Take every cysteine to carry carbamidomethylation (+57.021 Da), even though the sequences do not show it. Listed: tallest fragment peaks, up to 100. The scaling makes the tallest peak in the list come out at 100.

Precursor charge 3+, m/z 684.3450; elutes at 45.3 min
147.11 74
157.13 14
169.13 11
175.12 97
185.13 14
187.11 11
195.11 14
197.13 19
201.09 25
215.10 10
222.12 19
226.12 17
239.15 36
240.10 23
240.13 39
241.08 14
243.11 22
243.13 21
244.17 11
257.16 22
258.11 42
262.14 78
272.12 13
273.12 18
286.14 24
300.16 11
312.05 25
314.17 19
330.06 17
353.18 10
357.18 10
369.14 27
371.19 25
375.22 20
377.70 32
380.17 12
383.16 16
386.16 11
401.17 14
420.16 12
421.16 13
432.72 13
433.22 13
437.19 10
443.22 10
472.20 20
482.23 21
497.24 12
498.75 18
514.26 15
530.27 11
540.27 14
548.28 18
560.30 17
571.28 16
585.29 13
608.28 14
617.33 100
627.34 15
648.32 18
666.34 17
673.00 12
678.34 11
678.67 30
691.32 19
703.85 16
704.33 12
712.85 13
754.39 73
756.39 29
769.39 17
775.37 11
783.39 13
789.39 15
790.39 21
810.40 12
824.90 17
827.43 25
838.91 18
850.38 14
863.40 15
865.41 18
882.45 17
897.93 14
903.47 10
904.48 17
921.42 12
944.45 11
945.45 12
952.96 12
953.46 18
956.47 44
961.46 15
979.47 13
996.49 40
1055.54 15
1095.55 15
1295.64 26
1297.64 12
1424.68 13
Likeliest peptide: KQEQLEAEVNQHGGQIDK (99%)
Mods: none; Calculated monoisotopic mass: 2050.0079 Da; Explained intensity: 62%; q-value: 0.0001; Protein match: Spectrin beta chain (sma-1, G5EFW3); Protein positions: 1704-1721; Precursor neutral mass: 2050.013 Da; Order not fixed by the main ion series: K1-Q2, E3-Q4, G14-Q15
Ions assigned:
| m/z | ion |
|---|---|
| 147.11 | y1 |
| 262.14 | y2 |
| 375.22 | y3 |
| 560.30 | y5 |
| 617.33 | y6 |
| 754.39 | y7 |
| 377.70 | y7^2+ |
| 882.45 | y8 |
| 996.49 | y9 |
| 498.75 | y9^2+ |
| 1095.55 | y10 |
| 548.28 | y10^2+ |
| 1295.64 | y12 |
| 648.32 | y12^2+ |
| 1424.68 | y13 |
| 712.85 | y13^2+ |
| 769.39 | y14^2+ |
| 897.93 | y16^2+ |
| 257.16 | b2 |
| 514.26 | b4 |
| 627.34 | b5 |
| 756.39 | b6 |
| 827.43 | b7 |
| 956.47 | b8 |
| 1055.54 | b9 |
| 585.29 | b10^2+ |
| 1297.64 | b11 |
| 838.91 | b15^2+ |
| 952.96 | b17^2+ |
| 865.41 | y8-NH3 |
| 432.72 | y8-H2O^2+ |
| 433.22 | y8-NH3^2+ |
| 979.47 | y9-NH3 |
| 704.33 | y13-NH3^2+ |
| 824.90 | y15-NH3^2+ |
| 953.46 | y17-NH3^2+ |
| 239.15 | b2-H2O |
| 240.13 | b2-NH3 |
| 497.24 | b4-NH3 |
| 810.40 | b7-NH3 |
| 944.45 | b17-NH3^2+ |
| 678.34 | precursor-H2O^3+ |
| 678.67 | precursor-NH3^3+ |
| 201.09 | int. EA |
| 240.10 | int. QE-H2O |
| 243.11 | int. NQ |
| 243.13 | int. LE |
| 258.11 | int. QE |
| 300.16 | int. AEV |
| 314.17 | int. LEA |
| 357.18 | int. QID |
| 380.17 | int. NQH |
| 437.19 | int. NQHG |

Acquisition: Species in the dataset: Caenorhabditis elegans and Homo sapiens. Digestion was done with trypsin. Data were collected with HCD fragmentation on Q Exactive HF.